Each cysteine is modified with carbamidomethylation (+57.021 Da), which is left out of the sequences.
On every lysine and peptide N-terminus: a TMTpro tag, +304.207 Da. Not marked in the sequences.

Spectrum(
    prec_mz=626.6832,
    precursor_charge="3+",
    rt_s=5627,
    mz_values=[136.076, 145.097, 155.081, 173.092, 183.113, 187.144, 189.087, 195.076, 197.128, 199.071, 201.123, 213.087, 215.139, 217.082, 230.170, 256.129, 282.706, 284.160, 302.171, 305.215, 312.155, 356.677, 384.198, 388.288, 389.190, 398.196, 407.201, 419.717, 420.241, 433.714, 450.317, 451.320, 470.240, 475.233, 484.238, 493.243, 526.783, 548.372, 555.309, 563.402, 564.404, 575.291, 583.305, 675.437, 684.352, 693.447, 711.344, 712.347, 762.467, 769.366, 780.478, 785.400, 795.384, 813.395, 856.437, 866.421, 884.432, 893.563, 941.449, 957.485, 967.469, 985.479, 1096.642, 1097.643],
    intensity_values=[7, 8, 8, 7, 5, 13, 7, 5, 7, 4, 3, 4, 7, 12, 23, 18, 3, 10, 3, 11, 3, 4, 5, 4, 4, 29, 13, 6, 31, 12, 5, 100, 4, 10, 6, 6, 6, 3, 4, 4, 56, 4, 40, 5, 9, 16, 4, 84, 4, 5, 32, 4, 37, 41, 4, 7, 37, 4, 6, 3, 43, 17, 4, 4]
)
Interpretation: DYETATLSEIK
How sure: near certain
Protein match: Alpha-actinin-1 (ACTN1, P12814); Protein's organism: Homo sapiens; Neutral mass: 1877.028 Da; Residues the ladder does not order: none
Annotated peaks:
136.076,imm. Y
145.097,TA-CO internal
155.081,TA-H2O internal
173.092,TA internal
183.113,LS-H2O internal
187.144,TL-CO internal
189.087,SE-CO internal
197.128,TL-H2O internal
199.071,SE-H2O internal
201.123,LS internal
215.139,TL internal
217.082,SE internal
282.706,y2 2+
284.160,TLS-H2O internal
302.171,TLS internal
305.215,whole tag
420.241,b1
451.320,y1
555.309,a2
564.404,y2
583.305,b2
675.437,y3-H2O
684.352,a3
693.447,y3
712.347,b3
762.467,y4-H2O
780.478,y4
785.400,a4
795.384,b4-H2O
813.395,b4
856.437,a5
866.421,b5-H2O
884.432,b5
893.563,y5
957.485,a6
967.469,b6-H2O
985.479,b6

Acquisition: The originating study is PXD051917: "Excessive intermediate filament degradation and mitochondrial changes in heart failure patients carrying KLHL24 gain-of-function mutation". Sample species: Homo sapiens. The sample was digested using trypsin. Peptides were fragmented with HCD and the spectra were recorded on Orbitrap Exploris 480.